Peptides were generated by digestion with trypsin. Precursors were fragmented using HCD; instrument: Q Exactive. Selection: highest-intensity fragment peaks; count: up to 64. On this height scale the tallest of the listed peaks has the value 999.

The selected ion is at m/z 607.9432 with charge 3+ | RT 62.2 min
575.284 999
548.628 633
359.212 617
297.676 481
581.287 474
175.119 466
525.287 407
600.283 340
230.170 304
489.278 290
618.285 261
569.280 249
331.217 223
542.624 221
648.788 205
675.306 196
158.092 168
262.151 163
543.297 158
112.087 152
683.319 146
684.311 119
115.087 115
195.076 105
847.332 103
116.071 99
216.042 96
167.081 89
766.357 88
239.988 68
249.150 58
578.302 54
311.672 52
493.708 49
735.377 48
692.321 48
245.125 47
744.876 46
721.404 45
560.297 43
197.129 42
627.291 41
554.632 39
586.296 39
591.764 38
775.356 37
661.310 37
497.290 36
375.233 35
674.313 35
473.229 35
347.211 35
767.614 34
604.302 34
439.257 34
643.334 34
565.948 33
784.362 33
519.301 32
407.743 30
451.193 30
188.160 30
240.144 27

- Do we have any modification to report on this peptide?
  Yes. Modification list: a TMT 6/10/11-plex tag on the N-terminus, phosphorylation on S3 and phosphorylation on Y7.

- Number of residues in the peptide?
  Length: 12 residues.

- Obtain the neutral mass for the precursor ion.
  Multiplying (m/z − 1.00728) by 3 gives a neutral mass of 1820.808 Da.

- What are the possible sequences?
  [TMT6plex]-EPS[Phospho]PVRY[Phospho]DNLSR
Assignment confidence: 0.99

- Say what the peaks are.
  112.087,immonium R-NH3
158.092,y1-NH3
175.119,y1
197.129,int(PV)
216.042,immonium Y(ph)
230.170,cleaved tag
245.125,y2-NH3
262.151,y2
331.217,a1
359.212,b1
375.233,y3
439.257,b6-H3PO4++
489.278,y4
493.708,y7-NH3++
525.287,b3-H3PO4
575.284,parent-H3PO4+++
586.296,y5-H2O
591.764,y9-NH3++
600.283,y9++
604.302,y5
618.285,b8-H3PO4++
675.306,b9-H3PO4++
683.319,y11-H3PO4++
721.404,b5-H3PO4
775.356,b11-H3PO4++
847.332,y6

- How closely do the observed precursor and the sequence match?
  Calc. m/z 607.9427, error +0.8 ppm.